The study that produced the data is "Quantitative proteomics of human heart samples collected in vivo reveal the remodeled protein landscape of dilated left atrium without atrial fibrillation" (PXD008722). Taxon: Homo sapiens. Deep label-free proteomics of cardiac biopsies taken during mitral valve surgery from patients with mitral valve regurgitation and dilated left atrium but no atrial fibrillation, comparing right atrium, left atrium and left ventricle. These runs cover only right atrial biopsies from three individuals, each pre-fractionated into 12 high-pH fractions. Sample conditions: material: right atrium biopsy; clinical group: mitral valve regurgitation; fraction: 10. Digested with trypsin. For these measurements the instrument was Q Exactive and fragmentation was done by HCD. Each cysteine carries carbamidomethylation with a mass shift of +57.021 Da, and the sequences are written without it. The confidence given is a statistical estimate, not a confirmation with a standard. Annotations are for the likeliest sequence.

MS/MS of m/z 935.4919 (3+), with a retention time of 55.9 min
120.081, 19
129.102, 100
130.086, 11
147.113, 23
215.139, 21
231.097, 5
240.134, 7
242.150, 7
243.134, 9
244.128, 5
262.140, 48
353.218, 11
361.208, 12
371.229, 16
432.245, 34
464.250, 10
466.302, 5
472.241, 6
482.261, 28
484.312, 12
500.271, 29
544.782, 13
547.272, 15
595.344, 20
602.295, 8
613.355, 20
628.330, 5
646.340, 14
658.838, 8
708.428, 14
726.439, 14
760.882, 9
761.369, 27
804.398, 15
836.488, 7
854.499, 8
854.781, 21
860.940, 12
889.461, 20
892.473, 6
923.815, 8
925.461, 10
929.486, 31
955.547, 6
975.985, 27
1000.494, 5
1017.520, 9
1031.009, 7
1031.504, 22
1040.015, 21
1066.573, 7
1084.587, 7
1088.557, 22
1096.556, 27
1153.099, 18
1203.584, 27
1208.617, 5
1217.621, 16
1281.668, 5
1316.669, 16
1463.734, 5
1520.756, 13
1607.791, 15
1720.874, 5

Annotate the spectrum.
147.113,y(1) +K
262.140,y(2) +D
361.208,y(3) +V
432.245,y(4) +A
547.272,y(5) +D
646.340,y(6) +V
761.369,y(7) +D
889.461,y(8) +K
1017.520,y(9) +Q
1088.557,y(10) +A
544.782,y(10)++
1203.584,y(11) +D
602.295,y(11)++
1316.669,y(12) +L
658.838,y(12)++
1463.734,y(13) +F
1520.756,y(14) +G
760.882,y(14)++
1607.791,y(15) +S
804.398,y(15)++
1720.874,y(16) +L
860.940,y(16)++
925.461,y(17)++ +E
975.985,y(18)++ +T
1040.015,y(19)++ +Q
1096.556,y(20)++ +L
1153.099,y(21)++ +L
1217.621,y(22)++ +E
1281.668,y(23)++ +K
854.781,y(23)+++
892.473,y(24)+++ +L
243.134,b(2) +EL
371.229,b(3) +K
500.271,b(4) +E
613.355,b(5) +L
726.439,b(6) +L
854.499,b(7) +Q
955.547,b(8) +T
1084.587,b(9) +E
129.102,y(1)-H2O
130.086,y(1)-NH3
244.128,y(2)-H2O
628.330,y(6)-H2O
1000.494,y(9)-NH3
1031.009,y(19)-H2O++
1031.504,y(19)-NH3++
1208.617,y(22)-H2O++
353.218,b(3)-H2O
482.261,b(4)-H2O
595.344,b(5)-H2O
708.428,b(6)-H2O
836.488,b(7)-H2O
1066.573,b(9)-H2O
215.139,a(2)
929.486,p-H2O+++
231.097,int. TE
242.150,int. LQ
472.241,int. LQTE
484.312,int. LKEL
120.081,imm. F

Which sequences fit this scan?
ELKELLQTELSGFLDAQKDVDAVDK [secure]